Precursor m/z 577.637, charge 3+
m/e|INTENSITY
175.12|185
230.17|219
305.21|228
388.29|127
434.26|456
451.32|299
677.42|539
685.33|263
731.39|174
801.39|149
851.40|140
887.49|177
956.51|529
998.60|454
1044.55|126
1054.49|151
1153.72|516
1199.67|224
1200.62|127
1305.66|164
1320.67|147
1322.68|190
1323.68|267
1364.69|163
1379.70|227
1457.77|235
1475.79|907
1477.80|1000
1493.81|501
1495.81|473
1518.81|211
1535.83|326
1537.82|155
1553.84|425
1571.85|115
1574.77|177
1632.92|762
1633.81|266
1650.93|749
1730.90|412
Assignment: (tmtpro)-EPAERS(ph)PEK(tmtpro), 0.99
Elemental formula: C59[13C]14H122N15[15N]4O26P
Theoretical neutral mass: 1729.8897 Da
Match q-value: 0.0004
Protein: Zinc finger protein 469 (Zfp469, A0A571BEL3)
Position in protein: 1935-1943
Protein's organism: Mus musculus
Measured neutral mass: 1729.889 Da
Residues whose order the peaks leave open: P2-E4, P7-E8
Annotated peaks:
677.42 y3
956.51 b6-98
434.26 b1
1730.90 precursor
451.32 y1
305.21 cleaved tag
1199.67 y8-98
887.49 b5
731.39 b4
1054.49 b6

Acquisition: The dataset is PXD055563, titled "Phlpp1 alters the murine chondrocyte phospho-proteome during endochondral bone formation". Sample organism: Mus musculus. Recorded for this sample: material: chondrocytes; extract: phosphopeptide enriched (Fe-NTA); fraction: 10. Digestion protease: trypsin. Instrument: Orbitrap Fusion Lumos.